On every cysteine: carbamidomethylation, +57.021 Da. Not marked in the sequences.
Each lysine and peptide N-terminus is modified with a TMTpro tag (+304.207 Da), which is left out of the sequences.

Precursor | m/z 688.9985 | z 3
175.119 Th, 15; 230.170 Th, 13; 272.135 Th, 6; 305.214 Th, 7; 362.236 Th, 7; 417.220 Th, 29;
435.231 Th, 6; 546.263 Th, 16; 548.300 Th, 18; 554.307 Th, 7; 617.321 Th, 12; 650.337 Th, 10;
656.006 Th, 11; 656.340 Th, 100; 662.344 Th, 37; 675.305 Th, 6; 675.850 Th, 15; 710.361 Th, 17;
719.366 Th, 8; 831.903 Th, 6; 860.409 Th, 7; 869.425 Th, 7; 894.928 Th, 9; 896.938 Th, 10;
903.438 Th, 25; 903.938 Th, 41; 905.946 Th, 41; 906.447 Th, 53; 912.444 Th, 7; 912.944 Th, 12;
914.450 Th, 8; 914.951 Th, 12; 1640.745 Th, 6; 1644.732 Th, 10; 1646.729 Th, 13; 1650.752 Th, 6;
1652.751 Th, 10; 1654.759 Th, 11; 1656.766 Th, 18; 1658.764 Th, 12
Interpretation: GADS(+79.97)GGEKEEGANR
P(correct): 0.99
Chemical formula: C68[13C]14H136N21[15N]4O34P; Error: -1.6 ppm; Matched intensity: 39%; Source protein: Protein PBDC1 (Pbdc1, Q9D0B6); Species: Mus musculus; Precursor neutral mass: 2063.974 Da; Order taken from the database: A2-D3, G5-E7, G11-N13
Ion assignments: 175.119 [y1], 272.135 [y2-17], 305.214 [tag ion], 362.236 [b1], 417.220 [y4], 546.263 [y5], 548.300 [b3], 554.307 [y7^2], 617.321 [b4-98], 656.340 [precursor-98^3], 675.305 [y6], 675.850 [y10^2], 710.361 [y11-98^2], 860.409 [b7-98]

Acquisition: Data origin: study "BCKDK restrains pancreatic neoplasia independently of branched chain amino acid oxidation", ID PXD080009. The origin of the sample is Mus musculus. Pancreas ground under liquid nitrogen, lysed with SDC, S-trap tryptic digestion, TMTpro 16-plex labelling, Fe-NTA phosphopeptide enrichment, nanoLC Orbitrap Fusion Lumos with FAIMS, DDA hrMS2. Recorded for this sample: material: pancreas tissue; extract: phosphopeptide enrichment (Fe-NTA). Proteolysis: trypsin. Precursors were fragmented using HCD; instrument: Orbitrap Fusion Lumos.